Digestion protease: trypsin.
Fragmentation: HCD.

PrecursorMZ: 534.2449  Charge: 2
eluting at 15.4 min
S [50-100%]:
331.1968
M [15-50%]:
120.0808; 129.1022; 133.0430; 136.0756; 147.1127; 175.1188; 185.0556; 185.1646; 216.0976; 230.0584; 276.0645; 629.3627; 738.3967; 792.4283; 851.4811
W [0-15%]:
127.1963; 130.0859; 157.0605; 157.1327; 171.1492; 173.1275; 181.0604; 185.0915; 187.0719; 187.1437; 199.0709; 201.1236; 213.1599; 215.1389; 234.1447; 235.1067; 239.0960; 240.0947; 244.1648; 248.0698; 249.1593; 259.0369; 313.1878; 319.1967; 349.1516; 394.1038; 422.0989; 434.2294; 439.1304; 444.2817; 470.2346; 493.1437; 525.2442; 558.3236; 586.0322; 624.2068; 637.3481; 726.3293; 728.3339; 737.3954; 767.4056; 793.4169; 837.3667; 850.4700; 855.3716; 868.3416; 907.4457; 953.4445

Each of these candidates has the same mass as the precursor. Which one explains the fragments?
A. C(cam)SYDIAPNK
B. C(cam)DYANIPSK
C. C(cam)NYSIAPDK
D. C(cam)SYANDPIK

C(cam)DYANIPSK, listed as B.

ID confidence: very high
Ion assignments: [(147.1127, "y1"), (234.1447, "y2"), (331.1968, "y3"), (444.2817, "y4"), (558.3236, "y5"), (629.3627, "y6"), (792.4283, "y7"), (907.4457, "y8"), (276.0645, "b2"), (439.1304, "b3"), (624.2068, "b5"), (129.1022, "y1-18"), (130.0859, "y1-17"), (313.1878, "y3-18"), (133.0430, "a1"), (248.0698, "a2"), (525.2442, "prec-18^2+"), (185.0915, "int(PS)"), (235.1067, "int(YA)"), (349.1516, "int(YAN)"), (136.0756, "immonium Y")]